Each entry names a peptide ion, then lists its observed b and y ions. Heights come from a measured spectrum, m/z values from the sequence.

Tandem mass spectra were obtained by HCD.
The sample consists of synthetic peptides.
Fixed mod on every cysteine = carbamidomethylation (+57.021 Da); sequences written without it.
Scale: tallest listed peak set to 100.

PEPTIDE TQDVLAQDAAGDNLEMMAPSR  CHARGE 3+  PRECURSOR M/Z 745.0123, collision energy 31
* 175.119,"100" (y1)
* 215.624,"1" (y4 2+)
* 230.114,"23" (b2)
* 262.151,"3" (y2)
* 345.140,"36" (b3)
* 359.204,"63" (y3)
* 411.186,"14" (y7 2+)
* 430.241,"55" (y4)
* 444.209,"35" (b4)
* 557.293,"16" (b5)
* 561.281,"40" (y5)
* 610.774,"1" (y11 2+)
* 628.330,"6" (b6)
* 692.322,"43" (y6)
* 756.389,"26" (b7)
* 803.353,"10" (y15 2+)
* 821.364,"46" (y7)
* 871.416,"14" (b8)
* 934.448,"9" (y8)
* 1013.490,"1" (b10)
* 1048.491,"9" (y9)
* 1070.511,"1" (b11)
* 1163.518,"4" (y10)
* 1220.540,"9" (y11)
* 1291.577,"9" (y12)
* 1299.581,"5" (b13)
* 1477.641,"1" (y14)
* 1541.708,"1" (b15)

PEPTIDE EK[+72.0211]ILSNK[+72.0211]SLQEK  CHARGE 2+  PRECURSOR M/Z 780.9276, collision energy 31
* 147.113,"37" (y1)
* 276.155,"16" (y2)
* 330.166,"79" (b2)
* 404.214,"18" (y3)
* 443.250,"37" (b3)
* 517.298,"6" (y4)
* 556.334,"1" (b4)
* 604.330,"28" (y5)
* 616.348,"2" (y10 2+)
* 643.354,"5" (b10 2+)
* 643.366,"5" (b5)
* 716.406,"3" (y11 2+)
* 757.409,"2" (b6)
* 804.446,"16" (y6)
* 918.489,"36" (y7)
* 957.525,"1" (b7)
* 1005.521,"100" (y8)
* 1118.605,"97" (y9)
* 1231.689,"42" (y10)
* 1285.700,"2" (b10)

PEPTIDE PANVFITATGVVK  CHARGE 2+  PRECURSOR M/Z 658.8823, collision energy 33
* 147.113,"16" (y1)
* 169.097,"40" (b2)
* 246.181,"13" (y2)
* 283.140,"100" (b3)
* 345.250,"5" (y3)
* 382.208,"31" (b4)
* 402.271,"14" (y4)
* 503.319,"16" (y5)
* 529.277,"11" (b5)
* 574.356,"17" (y6)
* 642.361,"3" (b6)
* 743.409,"2" (b7)
* 788.488,"60" (y8)
* 814.446,"2" (b8)
* 935.556,"86" (y9)
* 972.515,"2" (b10)
* 1034.625,"15" (y10)
* 1071.583,"2" (b11)
* 1148.667,"29" (y11)
* 1219.704,"17" (y12)

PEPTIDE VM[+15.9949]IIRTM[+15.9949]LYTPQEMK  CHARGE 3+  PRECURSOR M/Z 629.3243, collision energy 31
* 147.113,"21" (y1)
* 204.102,"1" (y3 2+)
* 278.153,"20" (y2)
* 316.657,"1" (y5 2+)
* 360.195,"2" (b3)
* 407.196,"8" (y3)
* 535.254,"7" (y4)
* 578.772,"2" (y9 2+)
* 632.307,"73" (y5)
* 707.347,"1" (y11 2+)
* 733.355,"54" (y6)
* 893.949,"3" (y14 2+)
* 896.418,"76" (y7)
* 1009.502,"100" (y8)
* 1156.538,"3" (y9)

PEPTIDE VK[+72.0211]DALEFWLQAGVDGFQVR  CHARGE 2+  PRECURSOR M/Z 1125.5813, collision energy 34
* 175.119,"49" (y1)
* 274.187,"9" (y2)
* 300.192,"34" (b2)
* 415.219,"53" (b3)
* 486.256,"25" (b4)
* 606.336,"100" (y5)
* 721.363,"16" (y6)
* 728.383,"13" (b6)
* 877.453,"52" (y8)
* 948.490,"51" (y9)
* 1076.548,"46" (y10)
* 1189.632,"61" (y11)
* 1375.712,"51" (y12)
* 1522.780,"49" (y13)
* 1651.823,"27" (y14)

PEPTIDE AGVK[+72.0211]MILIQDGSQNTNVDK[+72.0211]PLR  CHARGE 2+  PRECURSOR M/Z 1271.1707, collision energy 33
* 175.119,"33" (y1)
* 228.134,"13" (b3)
* 385.256,"43" (y3)
* 428.250,"50" (b4)
* 559.291,"44" (b5)
* 585.372,"100" (y4)
* 672.375,"54" (b6)
* 700.399,"31" (y5)
* 785.459,"39" (b7)
* 799.467,"12" (y6)
* 898.543,"11" (b8)
* 913.510,"14" (y7)
* 1128.601,"14" (y9)
* 1256.659,"14" (y10)
* 1343.691,"14" (y11)
* 1400.713,"77" (y12)
* 1515.740,"59" (y13)
* 1643.798,"90" (y14)
* 1756.882,"60" (y15)
* 1869.966,"52" (y16)
* 1983.051,"15" (y17)

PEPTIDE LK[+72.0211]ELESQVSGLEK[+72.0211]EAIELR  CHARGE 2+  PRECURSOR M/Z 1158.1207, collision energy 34
* 175.119,"35" (y1)
* 288.203,"37" (y2)
* 314.207,"59" (b2)
* 417.246,"21" (y3)
* 443.250,"83" (b3)
* 530.330,"9" (y4)
* 556.334,"7" (b4)
* 572.298,"6" (b10 2+)
* 601.367,"29" (y5)
* 685.377,"5" (b5)
* 730.409,"16" (y6)
* 900.467,"5" (b7)
* 930.525,"26" (y7)
* 1059.568,"22" (y8)
* 1172.652,"6" (y9)
* 1229.674,"37" (y10)
* 1316.706,"100" (y11)
* 1415.774,"38" (y12)
* 1543.833,"18" (y13)
* 1630.865,"44" (y14)
* 1759.907,"18" (y15)
* 1872.991,"6" (y16)

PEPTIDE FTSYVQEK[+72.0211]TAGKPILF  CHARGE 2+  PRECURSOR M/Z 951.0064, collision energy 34
* 166.086,"20" (y1)
* 249.123,"89" (b2)
* 279.170,"100" (y2)
* 336.155,"37" (b3)
* 489.307,"97" (y4)
* 499.219,"30" (b4)
* 598.287,"18" (b5)
* 617.402,"42" (y5)
* 674.424,"60" (y6)
* 745.461,"32" (y7)
* 846.508,"59" (y8)
* 1046.625,"35" (y9)
* 1175.667,"35" (y10)
* 1303.726,"44" (y11)
* 1402.794,"27" (y12)

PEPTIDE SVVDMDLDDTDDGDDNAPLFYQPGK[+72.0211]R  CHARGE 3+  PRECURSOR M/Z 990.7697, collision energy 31
* 175.119,"51" (y1)
* 187.108,"55" (b2)
* 265.158,"1" (y4 2+)
* 286.176,"18" (b3)
* 329.188,"21" (y5 2+)
* 401.203,"25" (b4)
* 432.257,"6" (y3)
* 529.309,"93" (y4)
* 532.244,"2" (b5)
* 589.322,"17" (y9 2+)
* 624.840,"3" (y10 2+)
* 647.271,"21" (b6)
* 657.368,"35" (y5)
* 681.862,"3" (y11 2+)
* 760.355,"13" (b7)
* 820.431,"45" (y6)
* 875.382,"1" (b8)
* 882.913,"3" (y15 2+)
* 967.500,"41" (y7)
* 1080.584,"8" (y8)
* 1091.456,"2" (b10)
* 1177.636,"100" (y9)
* 1362.716,"32" (y11)
* 1592.770,"2" (y13)

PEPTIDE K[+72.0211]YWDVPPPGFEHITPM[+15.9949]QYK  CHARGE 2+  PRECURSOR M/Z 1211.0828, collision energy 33
* 147.113,"19" (y1)
* 364.187,"80" (b2)
* 550.266,"45" (b3)
* 665.293,"100" (b4)
* 682.323,"29" (y5)
* 764.361,"19" (b5)
* 780.879,"27" (y13 2+)
* 829.406,"46" (y14 2+)
* 1560.752,"20" (y13)
* 1657.804,"53" (y14)

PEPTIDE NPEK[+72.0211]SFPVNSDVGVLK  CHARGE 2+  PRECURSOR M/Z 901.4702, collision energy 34
* 147.113,"10" (y1)
* 212.103,"38" (b2)
* 260.197,"18" (y2)
* 341.146,"30" (b3)
* 359.265,"3" (y3)
* 416.287,"25" (y4)
* 514.293,"2" (y10 2+)
* 515.355,"26" (y5)
* 541.262,"18" (b4)
* 587.827,"3" (y11 2+)
* 628.294,"11" (b5)
* 630.382,"7" (y6)
* 717.414,"8" (y7)
* 775.362,"6" (b6)
* 831.457,"17" (y8)
* 844.449,"4" (y15 2+)
* 930.525,"6" (y9)
* 971.483,"3" (b8)
* 1027.578,"100" (y10)
* 1174.647,"28" (y11)
* 1261.679,"39" (y12)
* 1461.795,"15" (y13)
* 1590.837,"3" (y14)

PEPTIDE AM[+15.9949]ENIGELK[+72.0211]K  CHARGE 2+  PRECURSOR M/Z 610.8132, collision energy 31
* 147.113,"100" (y1)
* 219.080,"12" (b2)
* 323.692,"1" (y5 2+)
* 347.229,"10" (y2)
* 348.122,"5" (b3)
* 460.313,"4" (y3)
* 462.165,"16" (b4)
* 537.760,"2" (b9 2+)
* 575.249,"6" (b5)
* 646.377,"17" (y5)
* 759.461,"10" (y6)
* 873.504,"7" (y7)
* 1002.547,"15" (y8)
* 1074.514,"1" (b9)

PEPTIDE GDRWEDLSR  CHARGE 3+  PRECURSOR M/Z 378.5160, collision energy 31
* 165.082,"1" (b3 2+)
* 173.056,"2" (b2)
* 175.119,"100" (y1)
* 258.122,"5" (b4 2+)
* 262.151,"19" (y2)
* 322.643,"1" (b5 2+)
* 329.157,"7" (b3)
* 375.235,"17" (y3)
* 380.156,"2" (b6 2+)
* 403.196,"1" (y6 2+)
* 481.246,"7" (y7 2+)
* 490.262,"16" (y4)
* 515.236,"7" (b4)
* 538.760,"1" (y8 2+)
* 619.305,"3" (y5)
* 644.279,"3" (b5)
* 759.306,"5" (b6)
* 805.384,"1" (y6)

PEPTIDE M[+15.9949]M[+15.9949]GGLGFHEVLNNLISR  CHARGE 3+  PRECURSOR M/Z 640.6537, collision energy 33
* 175.119,"34" (y1)
* 262.151,"18" (y2)
* 295.078,"20" (b2)
* 375.235,"36" (y3)
* 409.121,"6" (b4)
* 432.181,"18" (b8 2+)
* 488.319,"21" (y4)
* 496.702,"40" (b9 2+)
* 546.236,"15" (b10 2+)
* 597.833,"30" (y10 2+)
* 602.362,"27" (y5)
* 699.878,"18" (y12 2+)
* 716.405,"76" (y6)
* 726.295,"14" (b7)
* 756.420,"8" (y13 2+)
* 784.931,"23" (y14 2+)
* 813.442,"94" (y15 2+)
* 829.489,"100" (y7)
* 886.959,"8" (y16 2+)
* 928.557,"87" (y8)
* 1057.600,"80" (y9)
* 1194.659,"23" (y10)